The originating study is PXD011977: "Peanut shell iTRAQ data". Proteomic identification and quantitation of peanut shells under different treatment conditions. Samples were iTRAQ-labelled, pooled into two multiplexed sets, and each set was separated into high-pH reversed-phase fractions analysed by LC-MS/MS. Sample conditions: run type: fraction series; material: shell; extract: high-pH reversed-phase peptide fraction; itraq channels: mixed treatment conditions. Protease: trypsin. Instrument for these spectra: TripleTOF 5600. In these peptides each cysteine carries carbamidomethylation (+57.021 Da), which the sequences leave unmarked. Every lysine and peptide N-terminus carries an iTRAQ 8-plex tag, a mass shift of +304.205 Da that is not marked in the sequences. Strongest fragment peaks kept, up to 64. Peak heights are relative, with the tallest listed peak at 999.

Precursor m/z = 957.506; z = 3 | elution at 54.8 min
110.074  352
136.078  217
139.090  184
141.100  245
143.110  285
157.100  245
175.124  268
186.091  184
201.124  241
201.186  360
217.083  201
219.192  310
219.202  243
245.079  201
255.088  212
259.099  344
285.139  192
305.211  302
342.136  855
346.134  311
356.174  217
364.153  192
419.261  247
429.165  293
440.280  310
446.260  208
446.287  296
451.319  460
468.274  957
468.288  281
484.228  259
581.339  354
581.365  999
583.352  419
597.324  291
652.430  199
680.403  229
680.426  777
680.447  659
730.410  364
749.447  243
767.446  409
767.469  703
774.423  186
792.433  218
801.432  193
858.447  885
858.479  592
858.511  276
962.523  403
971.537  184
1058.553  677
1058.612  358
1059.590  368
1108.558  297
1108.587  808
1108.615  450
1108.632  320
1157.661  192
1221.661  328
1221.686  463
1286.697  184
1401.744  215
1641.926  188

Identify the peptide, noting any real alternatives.
  YLVSPEDIFTDEVSIGAFHAISR, 0.99

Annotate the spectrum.
y_6 730.410, y_7 801.432, y_8 858.447, y_9 971.537, y_11 1157.661, y_12 1286.697, b_1 468.274, b_2 581.365, b_3 680.426, b_4 767.469, b_7 1108.587, b_8 1221.661, b_4-H2O 749.447, a_1 440.280, a_3 652.430, internal AFH 356.174, internal FTD 364.153, internal SPED 429.165, Imm-Y 136.078, whole tag 305.211